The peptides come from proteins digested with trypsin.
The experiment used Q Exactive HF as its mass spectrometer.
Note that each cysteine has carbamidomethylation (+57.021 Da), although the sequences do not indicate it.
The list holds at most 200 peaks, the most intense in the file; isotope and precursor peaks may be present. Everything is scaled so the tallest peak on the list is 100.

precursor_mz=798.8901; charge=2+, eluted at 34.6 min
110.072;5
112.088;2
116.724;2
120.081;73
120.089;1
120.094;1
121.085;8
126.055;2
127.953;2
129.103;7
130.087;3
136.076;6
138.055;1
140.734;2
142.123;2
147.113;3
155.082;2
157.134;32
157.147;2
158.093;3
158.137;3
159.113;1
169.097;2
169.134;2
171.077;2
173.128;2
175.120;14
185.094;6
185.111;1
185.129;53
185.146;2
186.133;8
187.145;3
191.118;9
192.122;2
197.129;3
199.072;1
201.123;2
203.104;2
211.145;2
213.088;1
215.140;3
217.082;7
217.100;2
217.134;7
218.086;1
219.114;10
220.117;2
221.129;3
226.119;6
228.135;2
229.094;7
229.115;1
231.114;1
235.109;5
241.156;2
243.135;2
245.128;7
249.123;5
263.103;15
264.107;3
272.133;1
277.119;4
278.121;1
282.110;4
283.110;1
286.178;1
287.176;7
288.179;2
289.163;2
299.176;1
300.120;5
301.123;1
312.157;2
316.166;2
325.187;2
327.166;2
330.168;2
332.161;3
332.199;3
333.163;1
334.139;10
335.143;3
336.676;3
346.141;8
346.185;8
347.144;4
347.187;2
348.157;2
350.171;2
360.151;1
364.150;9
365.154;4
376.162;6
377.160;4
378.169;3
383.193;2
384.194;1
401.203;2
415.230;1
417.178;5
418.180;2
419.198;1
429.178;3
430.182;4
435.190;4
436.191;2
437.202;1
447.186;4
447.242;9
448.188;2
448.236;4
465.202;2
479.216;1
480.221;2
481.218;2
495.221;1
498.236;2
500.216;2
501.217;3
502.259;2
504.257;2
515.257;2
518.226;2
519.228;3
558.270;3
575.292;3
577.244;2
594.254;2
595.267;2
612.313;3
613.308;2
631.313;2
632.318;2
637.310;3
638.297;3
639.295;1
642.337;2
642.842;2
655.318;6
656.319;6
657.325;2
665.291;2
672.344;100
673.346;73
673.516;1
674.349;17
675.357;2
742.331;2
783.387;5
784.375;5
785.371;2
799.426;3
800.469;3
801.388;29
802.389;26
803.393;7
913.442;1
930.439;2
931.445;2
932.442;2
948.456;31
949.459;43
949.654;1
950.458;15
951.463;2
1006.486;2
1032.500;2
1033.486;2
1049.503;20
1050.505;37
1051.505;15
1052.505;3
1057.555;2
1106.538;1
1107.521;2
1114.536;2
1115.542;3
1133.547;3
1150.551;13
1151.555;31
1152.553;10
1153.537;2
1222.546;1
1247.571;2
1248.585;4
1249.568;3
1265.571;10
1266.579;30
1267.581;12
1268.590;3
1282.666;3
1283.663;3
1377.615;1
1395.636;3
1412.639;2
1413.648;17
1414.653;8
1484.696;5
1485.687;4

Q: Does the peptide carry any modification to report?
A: No, nothing to report.

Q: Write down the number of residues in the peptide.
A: A total of 14 residues.

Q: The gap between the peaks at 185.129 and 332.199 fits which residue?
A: The residue matching the gap of 147.070 is phenylalanine (F), residue mass 147.068.

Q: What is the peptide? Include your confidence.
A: IAFDTTFEPQTGNR - confident, 99%

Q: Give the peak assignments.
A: 175.120 [y1]; 289.163 [y2]; 346.185 [y3]; 575.292 [y5]; 672.344 [y6]; 801.388 [y7]; 948.456 [y8]; 1049.503 [y9]; 1265.571 [y11]; 1412.639 [y12]; 185.129 [b2]; 332.199 [b3]; 1150.551 [b10]; 158.093 [y1-NH3]; 272.133 [y2-NH3]; 558.270 [y5-NH3]; 655.318 [y6-NH3]; 930.439 [y8-H2O]; 1247.571 [y11-H2O]; 631.313 [b6-H2O]; 157.134 [a2]; 185.094 [int TT-H2O]; 191.118 [int AF-CO]; 199.072 [int DT-H2O]; 203.104 [int TT]; 217.082 [int DT]; 219.114 [int AF]; 221.129 [int TF-CO]; 226.119 [int PQ]; 231.114 [int TF-H2O]; 235.109 [int FD-CO]; 249.123 [int TF]; 263.103 [int FD]; 277.119 [int FE]; 327.166 [int PQT]; 332.161 [int TTF-H2O]; 334.139 [int AFD]; 346.141 [int FDT-H2O]; 350.171 [int TTF]; 364.150 [int FDT]; 378.169 [int TFE]; 435.190 [int AFDT]; 465.202 [int FDTT]; 479.216 [int TTFE]; 498.236 [int PQTGN]; 112.088 [R-NH3 immonium]; 120.081 [F immonium]; 121.085 [F immonium 13C]; 158.137 [a2 13C]; 186.133 [b2 13C]; 192.122 [int AF-CO 13C]; 218.086 [int DT 13C]; 220.117 [int AF 13C]; 264.107 [int FD 13C]; 278.121 [int FE 13C]; 333.163 [int TTF-H2O 13C]; 335.143 [int AFD 13C]; 347.144 [int FDT-H2O 13C]; 347.187 [y3 13C]; 365.154 [int FDT 13C]; 436.191 [int AFDT 13C]; 673.346 [y6 13C]; 674.349 [y6 13C2]; 675.357 [y6 13C3]; 802.389 [y7 13C]; 803.393 [y7 13C2]; 931.445 [y8-H2O 13C]; 932.442 [y8-H2O 13C2]

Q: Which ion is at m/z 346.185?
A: What appears at m/z 346.185 is y3, namely the last 3 residues (GNR), charge 1+.